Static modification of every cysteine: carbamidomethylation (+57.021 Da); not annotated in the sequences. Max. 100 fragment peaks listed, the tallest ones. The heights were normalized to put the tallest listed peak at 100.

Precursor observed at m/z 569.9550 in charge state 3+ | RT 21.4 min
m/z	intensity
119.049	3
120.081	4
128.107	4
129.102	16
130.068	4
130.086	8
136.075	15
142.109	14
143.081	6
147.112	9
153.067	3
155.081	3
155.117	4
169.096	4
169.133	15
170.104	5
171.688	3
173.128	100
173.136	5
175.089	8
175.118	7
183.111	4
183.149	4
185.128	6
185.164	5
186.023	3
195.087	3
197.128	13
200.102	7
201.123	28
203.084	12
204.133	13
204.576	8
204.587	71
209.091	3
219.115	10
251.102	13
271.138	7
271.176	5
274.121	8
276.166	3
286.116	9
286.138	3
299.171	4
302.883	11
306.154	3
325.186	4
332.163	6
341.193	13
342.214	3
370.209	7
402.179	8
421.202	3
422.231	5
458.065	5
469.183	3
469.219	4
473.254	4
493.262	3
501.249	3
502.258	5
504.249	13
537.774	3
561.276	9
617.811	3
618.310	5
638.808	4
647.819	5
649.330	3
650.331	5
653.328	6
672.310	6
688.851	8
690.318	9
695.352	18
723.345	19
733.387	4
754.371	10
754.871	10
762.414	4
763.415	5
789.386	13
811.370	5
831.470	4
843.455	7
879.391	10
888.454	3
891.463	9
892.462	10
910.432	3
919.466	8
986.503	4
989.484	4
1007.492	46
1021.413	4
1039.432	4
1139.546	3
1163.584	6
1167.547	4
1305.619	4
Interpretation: not identified
Observed mass: 1706.843 Da

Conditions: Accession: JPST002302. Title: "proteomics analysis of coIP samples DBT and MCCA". The sample was sourced from Mus musculus. Sample conditions: genotype: wild type; treatment: anti-MCCA antibody pull-down. The digesting enzyme was trypsin. Peptides were fragmented with HCD and the spectra were recorded on Q Exactive.